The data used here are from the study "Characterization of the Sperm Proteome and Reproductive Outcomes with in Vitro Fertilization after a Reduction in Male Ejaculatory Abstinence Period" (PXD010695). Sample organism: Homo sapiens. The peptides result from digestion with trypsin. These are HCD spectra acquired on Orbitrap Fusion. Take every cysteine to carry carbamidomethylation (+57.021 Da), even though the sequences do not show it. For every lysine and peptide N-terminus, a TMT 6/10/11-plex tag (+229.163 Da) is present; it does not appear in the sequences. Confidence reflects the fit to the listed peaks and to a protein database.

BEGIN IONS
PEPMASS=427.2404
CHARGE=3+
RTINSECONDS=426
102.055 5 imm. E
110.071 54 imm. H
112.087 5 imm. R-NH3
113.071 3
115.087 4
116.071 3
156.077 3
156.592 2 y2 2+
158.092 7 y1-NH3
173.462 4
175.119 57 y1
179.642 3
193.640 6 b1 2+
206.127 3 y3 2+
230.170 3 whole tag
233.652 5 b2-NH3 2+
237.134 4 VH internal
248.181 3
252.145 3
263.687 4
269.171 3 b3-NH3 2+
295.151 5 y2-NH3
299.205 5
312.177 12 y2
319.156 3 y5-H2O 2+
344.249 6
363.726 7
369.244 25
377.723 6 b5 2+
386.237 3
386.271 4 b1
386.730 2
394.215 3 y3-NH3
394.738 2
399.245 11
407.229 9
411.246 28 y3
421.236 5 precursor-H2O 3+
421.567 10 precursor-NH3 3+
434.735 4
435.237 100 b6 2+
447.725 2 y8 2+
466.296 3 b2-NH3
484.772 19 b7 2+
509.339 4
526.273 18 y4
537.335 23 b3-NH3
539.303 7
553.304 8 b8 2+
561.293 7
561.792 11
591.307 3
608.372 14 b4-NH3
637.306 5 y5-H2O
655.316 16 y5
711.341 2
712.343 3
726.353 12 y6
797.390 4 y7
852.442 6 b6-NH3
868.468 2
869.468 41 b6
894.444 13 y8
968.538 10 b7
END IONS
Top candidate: RPAAEDVHR, 99%
Mods: only the fixed ones; Cleavages seen: 8 of 8; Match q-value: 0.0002; Protein: Serine/threonine-protein kinase LMTK2 (LMTK2, Q8IWU2); Protein's organism: Homo sapiens; Order not shown by the fragments: none